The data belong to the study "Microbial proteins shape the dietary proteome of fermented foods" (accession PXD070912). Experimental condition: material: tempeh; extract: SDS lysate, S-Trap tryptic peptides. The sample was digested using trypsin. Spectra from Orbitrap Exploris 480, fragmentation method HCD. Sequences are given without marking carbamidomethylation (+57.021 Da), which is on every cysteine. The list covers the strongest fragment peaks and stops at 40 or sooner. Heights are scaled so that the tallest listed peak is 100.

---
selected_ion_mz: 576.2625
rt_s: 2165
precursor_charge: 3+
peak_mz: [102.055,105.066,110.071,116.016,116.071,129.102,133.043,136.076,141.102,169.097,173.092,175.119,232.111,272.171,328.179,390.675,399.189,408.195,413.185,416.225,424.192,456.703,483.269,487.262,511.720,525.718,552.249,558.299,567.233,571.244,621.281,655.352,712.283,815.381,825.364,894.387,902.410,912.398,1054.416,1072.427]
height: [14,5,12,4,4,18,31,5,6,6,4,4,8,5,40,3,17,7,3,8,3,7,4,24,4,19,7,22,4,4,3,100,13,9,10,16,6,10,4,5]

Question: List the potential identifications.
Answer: ANTHQCLSCPAASRPG
Confidence in the match: high, 99%

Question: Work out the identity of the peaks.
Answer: 110.071 (imm. H), 133.043 (imm. C(cam)), 141.102 (int(PA-CO)), 169.097 (int(PA)), 173.092 (y2), 328.179 (y7²⁺), 399.189 (y8-H2O²⁺), 408.195 (y8²⁺), 413.185 (b7²⁺), 416.225 (y4), 424.192 (b4), 456.703 (b8²⁺), 483.269 (int(PAASR)), 487.262 (y5), 552.249 (b5), 558.299 (y6), 655.352 (y7), 712.283 (b6), 815.381 (y8), 825.364 (b7), 894.387 (b8-H2O), 902.410 (y9), 912.398 (b8), 1054.416 (b9-H2O), 1072.427 (b9)

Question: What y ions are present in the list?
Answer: y2, y4, y5, y6, y7, y8 and y9.

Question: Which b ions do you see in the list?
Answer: b4, b5, b6, b7, b8 and b9.

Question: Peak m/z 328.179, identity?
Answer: The m/z 328.179 peak is y7²⁺, meaning the last 7 residues (PAASRPG), charge 2+.

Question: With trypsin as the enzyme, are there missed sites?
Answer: No missed cleavages.